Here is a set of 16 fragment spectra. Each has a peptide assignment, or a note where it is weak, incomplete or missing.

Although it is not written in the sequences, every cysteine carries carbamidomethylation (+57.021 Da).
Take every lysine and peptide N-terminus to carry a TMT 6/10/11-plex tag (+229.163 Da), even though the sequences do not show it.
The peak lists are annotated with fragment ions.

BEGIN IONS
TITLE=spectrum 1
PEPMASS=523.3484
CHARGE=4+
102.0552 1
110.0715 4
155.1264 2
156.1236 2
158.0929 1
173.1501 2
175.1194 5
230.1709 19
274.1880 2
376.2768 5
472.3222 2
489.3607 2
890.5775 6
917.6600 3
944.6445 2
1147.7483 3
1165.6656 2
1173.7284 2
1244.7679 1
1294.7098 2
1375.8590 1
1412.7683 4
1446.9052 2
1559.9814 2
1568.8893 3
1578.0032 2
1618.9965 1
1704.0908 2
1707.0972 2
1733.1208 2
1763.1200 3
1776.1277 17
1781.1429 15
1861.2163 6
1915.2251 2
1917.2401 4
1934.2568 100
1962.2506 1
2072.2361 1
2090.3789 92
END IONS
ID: unassigned

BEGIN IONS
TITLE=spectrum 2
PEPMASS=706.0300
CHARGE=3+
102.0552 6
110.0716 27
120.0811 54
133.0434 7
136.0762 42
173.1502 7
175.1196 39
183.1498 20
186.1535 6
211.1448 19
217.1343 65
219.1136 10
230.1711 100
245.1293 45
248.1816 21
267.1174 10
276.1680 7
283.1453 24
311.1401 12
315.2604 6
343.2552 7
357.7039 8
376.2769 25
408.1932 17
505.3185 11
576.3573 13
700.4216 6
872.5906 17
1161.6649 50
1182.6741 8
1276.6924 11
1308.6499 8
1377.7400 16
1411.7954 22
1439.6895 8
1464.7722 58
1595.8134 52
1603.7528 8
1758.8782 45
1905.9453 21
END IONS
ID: unknown

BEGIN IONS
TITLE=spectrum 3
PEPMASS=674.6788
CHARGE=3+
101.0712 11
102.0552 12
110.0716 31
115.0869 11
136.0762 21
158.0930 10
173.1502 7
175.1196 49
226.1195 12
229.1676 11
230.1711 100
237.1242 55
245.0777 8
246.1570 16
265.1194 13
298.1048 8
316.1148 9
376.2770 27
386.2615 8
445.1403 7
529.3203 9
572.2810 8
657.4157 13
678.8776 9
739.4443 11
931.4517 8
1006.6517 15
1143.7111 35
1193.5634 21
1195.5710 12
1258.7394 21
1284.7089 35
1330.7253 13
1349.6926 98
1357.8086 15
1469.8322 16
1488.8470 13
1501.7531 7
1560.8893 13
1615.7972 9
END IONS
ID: no reliable match

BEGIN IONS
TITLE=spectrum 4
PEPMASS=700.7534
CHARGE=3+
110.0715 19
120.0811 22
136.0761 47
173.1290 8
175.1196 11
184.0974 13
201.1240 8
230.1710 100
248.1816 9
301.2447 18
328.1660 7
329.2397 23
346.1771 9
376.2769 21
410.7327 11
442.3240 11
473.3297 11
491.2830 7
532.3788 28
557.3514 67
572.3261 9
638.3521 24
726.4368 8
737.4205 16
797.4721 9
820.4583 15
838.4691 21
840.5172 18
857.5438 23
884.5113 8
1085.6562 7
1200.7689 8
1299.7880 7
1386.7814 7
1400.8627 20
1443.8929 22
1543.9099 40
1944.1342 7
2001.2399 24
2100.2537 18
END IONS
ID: no confident match

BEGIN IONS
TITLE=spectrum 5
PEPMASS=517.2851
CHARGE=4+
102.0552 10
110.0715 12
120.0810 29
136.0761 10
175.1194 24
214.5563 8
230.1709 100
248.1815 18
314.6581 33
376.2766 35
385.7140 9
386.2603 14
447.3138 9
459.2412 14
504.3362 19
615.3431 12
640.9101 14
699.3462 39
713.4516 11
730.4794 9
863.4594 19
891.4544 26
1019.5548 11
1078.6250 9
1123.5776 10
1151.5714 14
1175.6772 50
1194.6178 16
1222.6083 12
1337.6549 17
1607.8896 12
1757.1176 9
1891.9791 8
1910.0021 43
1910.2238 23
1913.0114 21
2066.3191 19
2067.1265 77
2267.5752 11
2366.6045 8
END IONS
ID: no reliable match

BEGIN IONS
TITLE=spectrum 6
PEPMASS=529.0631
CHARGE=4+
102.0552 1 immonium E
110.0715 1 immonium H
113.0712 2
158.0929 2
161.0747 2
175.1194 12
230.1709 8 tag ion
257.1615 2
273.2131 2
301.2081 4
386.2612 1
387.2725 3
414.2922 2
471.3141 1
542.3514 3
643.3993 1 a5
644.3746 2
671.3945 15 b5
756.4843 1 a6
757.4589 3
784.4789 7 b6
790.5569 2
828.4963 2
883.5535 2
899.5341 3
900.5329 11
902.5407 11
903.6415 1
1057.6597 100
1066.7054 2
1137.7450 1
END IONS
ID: VAEAAIQIFRNTGHK, unlikely, 25% / QLEAELGAERSGLRVVR via the M+1 peak, unlikely, 15%

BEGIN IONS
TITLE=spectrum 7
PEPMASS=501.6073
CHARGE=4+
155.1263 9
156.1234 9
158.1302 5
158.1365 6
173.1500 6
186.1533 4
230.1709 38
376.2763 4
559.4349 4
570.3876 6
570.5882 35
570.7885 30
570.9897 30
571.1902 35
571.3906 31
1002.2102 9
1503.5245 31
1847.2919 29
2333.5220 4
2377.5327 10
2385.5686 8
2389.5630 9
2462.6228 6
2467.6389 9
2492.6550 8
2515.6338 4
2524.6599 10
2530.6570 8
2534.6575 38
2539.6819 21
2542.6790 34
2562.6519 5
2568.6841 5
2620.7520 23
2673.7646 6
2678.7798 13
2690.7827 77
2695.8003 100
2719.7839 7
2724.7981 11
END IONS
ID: unknown

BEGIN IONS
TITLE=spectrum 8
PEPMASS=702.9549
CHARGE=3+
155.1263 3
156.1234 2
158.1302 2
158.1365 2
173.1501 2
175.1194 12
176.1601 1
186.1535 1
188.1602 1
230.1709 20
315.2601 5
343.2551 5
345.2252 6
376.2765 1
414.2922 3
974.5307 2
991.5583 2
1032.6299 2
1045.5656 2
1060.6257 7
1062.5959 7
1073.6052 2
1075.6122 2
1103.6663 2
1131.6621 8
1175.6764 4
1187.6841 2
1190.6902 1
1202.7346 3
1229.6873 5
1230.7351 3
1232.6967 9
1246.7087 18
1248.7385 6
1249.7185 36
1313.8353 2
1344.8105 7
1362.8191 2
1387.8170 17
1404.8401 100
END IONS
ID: no confident match

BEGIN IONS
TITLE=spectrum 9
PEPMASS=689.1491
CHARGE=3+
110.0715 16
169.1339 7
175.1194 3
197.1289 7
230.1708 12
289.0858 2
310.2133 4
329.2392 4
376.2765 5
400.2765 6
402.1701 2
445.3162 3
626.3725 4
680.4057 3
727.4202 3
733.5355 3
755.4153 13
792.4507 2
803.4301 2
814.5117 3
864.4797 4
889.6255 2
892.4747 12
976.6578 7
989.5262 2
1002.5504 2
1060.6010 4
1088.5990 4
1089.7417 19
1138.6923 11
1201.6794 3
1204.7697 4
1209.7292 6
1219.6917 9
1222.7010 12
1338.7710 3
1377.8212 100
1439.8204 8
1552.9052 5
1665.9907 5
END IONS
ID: unassigned

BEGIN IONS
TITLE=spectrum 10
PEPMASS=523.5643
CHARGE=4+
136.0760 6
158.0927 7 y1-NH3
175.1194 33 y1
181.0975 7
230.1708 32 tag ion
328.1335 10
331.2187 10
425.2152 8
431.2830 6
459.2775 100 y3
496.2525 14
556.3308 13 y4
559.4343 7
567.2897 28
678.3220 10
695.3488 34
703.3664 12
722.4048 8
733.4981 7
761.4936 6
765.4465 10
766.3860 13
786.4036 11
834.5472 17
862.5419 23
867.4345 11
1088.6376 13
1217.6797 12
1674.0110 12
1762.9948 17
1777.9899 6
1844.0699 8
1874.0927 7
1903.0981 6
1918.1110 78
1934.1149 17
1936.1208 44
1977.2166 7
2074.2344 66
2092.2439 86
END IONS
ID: CHKQPLISLPRQR, possible, 55%

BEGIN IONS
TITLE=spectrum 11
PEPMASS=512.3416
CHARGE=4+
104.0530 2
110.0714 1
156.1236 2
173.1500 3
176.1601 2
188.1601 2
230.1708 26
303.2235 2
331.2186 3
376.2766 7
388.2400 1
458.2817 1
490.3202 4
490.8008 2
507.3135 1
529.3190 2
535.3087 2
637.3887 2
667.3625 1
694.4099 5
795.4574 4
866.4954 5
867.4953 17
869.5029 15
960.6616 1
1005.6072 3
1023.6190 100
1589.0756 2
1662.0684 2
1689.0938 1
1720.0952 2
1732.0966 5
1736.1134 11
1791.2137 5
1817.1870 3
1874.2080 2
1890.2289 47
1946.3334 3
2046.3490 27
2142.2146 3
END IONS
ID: no reliable match

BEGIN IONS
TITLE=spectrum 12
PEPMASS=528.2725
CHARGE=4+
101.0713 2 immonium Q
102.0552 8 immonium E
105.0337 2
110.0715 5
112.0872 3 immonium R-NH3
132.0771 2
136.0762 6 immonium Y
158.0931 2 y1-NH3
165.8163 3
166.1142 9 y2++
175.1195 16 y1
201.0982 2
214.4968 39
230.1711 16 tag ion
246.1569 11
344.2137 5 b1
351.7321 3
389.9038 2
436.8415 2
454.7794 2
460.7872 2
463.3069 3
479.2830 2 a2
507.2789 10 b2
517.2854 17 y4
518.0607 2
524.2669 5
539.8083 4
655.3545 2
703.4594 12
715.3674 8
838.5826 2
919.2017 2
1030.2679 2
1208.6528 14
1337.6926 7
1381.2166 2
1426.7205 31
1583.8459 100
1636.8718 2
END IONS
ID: NYENQGEGKDGERR, probable, 85%
Precursor mass error: +0.2 ppm | Cleavages seen: 5 of 13

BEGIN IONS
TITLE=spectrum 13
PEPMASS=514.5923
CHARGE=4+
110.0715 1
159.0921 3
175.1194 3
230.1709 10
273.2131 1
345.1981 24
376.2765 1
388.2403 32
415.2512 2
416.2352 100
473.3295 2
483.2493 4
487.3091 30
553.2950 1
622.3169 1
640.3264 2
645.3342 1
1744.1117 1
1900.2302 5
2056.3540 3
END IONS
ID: not identified

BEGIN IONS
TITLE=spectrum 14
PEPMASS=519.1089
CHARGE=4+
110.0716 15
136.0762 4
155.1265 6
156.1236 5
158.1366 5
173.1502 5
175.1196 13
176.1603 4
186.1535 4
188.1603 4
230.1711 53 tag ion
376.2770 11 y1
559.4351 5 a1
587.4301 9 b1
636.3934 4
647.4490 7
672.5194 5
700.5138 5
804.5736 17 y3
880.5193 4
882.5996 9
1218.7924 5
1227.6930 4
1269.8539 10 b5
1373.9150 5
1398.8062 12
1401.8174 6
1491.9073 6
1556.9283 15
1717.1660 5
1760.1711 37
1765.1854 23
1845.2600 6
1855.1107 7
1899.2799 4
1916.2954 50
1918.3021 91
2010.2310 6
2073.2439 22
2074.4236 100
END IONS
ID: KPDIKKAK, possible, 45%

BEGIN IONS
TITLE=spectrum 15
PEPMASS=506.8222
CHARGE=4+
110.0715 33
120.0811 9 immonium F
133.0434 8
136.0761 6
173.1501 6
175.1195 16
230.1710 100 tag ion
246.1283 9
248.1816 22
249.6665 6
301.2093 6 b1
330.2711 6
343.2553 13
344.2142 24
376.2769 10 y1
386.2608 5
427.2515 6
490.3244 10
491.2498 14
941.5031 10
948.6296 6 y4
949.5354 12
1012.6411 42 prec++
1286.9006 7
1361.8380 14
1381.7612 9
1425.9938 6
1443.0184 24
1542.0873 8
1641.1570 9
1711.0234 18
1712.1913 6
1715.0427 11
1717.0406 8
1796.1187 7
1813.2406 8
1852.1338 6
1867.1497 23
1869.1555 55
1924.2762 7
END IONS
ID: AVGFKDSQKK, possible, 60%

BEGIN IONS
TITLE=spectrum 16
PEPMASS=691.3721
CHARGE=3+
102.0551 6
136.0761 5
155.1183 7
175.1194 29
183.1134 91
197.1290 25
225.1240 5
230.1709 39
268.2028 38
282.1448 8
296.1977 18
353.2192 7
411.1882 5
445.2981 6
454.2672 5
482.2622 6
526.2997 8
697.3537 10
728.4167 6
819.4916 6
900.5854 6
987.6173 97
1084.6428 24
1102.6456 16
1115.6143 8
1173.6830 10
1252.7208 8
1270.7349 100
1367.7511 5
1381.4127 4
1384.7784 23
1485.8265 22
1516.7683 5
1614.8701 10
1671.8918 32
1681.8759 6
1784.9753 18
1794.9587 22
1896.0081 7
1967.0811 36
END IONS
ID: unidentified

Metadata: This sample is of Homo sapiens origin. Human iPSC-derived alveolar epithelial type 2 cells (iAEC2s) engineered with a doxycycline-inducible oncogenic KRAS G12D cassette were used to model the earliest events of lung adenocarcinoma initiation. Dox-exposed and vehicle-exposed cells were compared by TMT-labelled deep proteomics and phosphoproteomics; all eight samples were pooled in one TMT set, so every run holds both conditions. Digestion enzyme: trypsin. Instrument used: Q Exactive HF-X. The software merged each recognised isotope cluster into one peak at charge 1.